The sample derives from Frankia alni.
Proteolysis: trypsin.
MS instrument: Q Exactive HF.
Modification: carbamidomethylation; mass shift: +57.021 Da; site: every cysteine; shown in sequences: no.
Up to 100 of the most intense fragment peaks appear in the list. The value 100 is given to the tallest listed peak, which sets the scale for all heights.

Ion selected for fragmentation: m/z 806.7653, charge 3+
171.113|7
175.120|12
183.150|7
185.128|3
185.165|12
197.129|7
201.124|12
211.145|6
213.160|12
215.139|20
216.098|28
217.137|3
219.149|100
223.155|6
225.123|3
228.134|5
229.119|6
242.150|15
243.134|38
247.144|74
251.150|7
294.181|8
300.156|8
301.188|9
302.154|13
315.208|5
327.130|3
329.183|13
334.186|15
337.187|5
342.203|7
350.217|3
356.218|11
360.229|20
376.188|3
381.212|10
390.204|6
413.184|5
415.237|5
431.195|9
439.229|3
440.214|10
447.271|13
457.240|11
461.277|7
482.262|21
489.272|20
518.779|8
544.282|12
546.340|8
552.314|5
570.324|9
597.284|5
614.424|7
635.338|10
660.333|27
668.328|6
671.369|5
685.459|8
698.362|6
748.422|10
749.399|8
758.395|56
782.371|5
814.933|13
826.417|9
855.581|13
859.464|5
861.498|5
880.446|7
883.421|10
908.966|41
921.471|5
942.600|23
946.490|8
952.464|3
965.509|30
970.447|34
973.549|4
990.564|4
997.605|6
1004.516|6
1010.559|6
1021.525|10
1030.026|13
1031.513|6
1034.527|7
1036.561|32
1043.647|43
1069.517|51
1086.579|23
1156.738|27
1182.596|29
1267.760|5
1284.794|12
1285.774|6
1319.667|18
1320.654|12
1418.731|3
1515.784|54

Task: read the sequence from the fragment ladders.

The neutral mass calculated from the precursor m/z 806.7653 and charge 3+ is 2417.274 Da.

Starting from water plus a proton (19.018), the y series reads from the C-terminus:
y2 294.181: +275.163 = maybe F + K; order not shown
y3 381.212: +87.031 = S
y4 482.262: +101.050 = T
y5 597.284: +115.022 = D
y6 668.328: +71.044 = A
y7 782.371: +114.043 = N
y8 883.421: +101.050 = T
y9 970.447: +87.026 = S
y10 1069.517: +99.070 = V
y11 1182.596: +113.079 = L/I
y12 1319.667: +137.071 = H
y13 1418.731: +99.064 = V
y14 1515.784: +97.053 = P
Last y ion to whole peptide (MH+): 902.50 = a gap that this step does not resolve

b fragments, read from the N-terminus, starting with one proton (1.007):
b2 247.144: +246.137 = maybe F + V; order not shown
b3 360.229: +113.085 = L/I
b4 489.272: +129.043 = E

Joining the ladders at b 489.272 and y 1515.784: 414.23 = a gap that this step does not resolve

These singly charged ions give only part of the sequence: <246.137>LE<414.23>PVHLVSTNADTS<275.163>. Mass does not tell L from I, so L stands for either.

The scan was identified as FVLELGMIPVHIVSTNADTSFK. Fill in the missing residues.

FV accounts for the 246.137 gap (calc. 246.137).
LGMI accounts for the 414.23 gap (calc. 414.230).
FK accounts for the 275.163 gap (calc. 275.163).
Total: 2417.266 Da calculated, 2417.274 Da from the precursor.

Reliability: 99%
Peaks accounted for: y2 +FK 294.181, y3 +S 381.212, y4 +T 482.262, y5 +D 597.284, y6 +A 668.328, y7 +N 782.371, y8 +T 883.421, y9 +S 970.447, y10 +V 1069.517, y11 +I 1182.596, y12 +H 1319.667, y12++ 660.333, y13 +V 1418.731, y14 +P 1515.784, y14++ 758.395, y15++ +I 814.933, y16++ +M 880.446, y17++ +G 908.966, y18++ +L 965.509, y19++ +E 1030.026, y20++ +L 1086.579, b2 +FV 247.144, b3 +L 360.229, b4 +E 489.272, y14-H2O++ 749.399, y19-NH3++ 1021.525, a2 219.149, a4 461.277, int(LG) 171.113, int(IP-CO) 183.150, int(VL-CO) 185.165, int(PV) 197.129, int(IP) 211.145, int(VL) 213.160, int(LE-CO) 215.139, int(TN) 216.098, int(HI-CO) 223.155, int(LE-H2O) 225.123, int(LE) 243.134, int(HI) 251.150, int(ELG) 300.156, int(LGM) 302.154, int(PVH) 334.186, int(VLE) 342.203, int(VHI) 350.217, int(LEL) 356.218, int(LGMI) 415.237, int(ELGM) 431.195, int(IPVH) 447.271, int(PVHIV) 546.340